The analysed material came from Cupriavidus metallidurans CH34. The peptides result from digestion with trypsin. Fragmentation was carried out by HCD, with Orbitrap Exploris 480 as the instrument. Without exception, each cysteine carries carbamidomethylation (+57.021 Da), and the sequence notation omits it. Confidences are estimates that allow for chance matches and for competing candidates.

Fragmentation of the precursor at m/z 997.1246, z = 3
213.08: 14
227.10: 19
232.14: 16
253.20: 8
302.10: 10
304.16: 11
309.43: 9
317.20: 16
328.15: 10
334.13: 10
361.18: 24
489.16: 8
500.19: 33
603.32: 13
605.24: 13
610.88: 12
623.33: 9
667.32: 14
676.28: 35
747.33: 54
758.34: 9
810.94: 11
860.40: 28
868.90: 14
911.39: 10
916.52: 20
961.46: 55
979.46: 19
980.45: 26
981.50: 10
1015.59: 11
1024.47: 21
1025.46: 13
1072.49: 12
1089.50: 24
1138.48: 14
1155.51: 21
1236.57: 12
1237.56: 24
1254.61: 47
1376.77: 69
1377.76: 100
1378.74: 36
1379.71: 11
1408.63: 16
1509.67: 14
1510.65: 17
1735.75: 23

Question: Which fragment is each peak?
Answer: 232.14 [y2], 361.18 [y3], 605.24 [y5], 676.28 [y6], 747.33 [y7], 860.40 [y8], 961.46 [y9], 1089.50 [y10], 1236.57 [y11], 1408.63 [y13], 1509.67 [y14], 1735.75 [y16], 911.39 [b9], 1024.47 [b10], 1155.51 [b11], 1072.49 [y10-NH3], 1138.48 [b11-NH3], 1237.56 [b12-NH3], 667.32 [b13-H2O++], 227.10 [internal PE], 500.19 [internal PETGD]

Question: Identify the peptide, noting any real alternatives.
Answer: NGPGYVGHELMVPETGDFQTLAAEDEGR
Probability: 0.99
Could also be: none

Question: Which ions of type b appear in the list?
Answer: b9, b10 and b11.

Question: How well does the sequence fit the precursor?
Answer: Against the calculated m/z of 997.1259, the error is -1.3 ppm.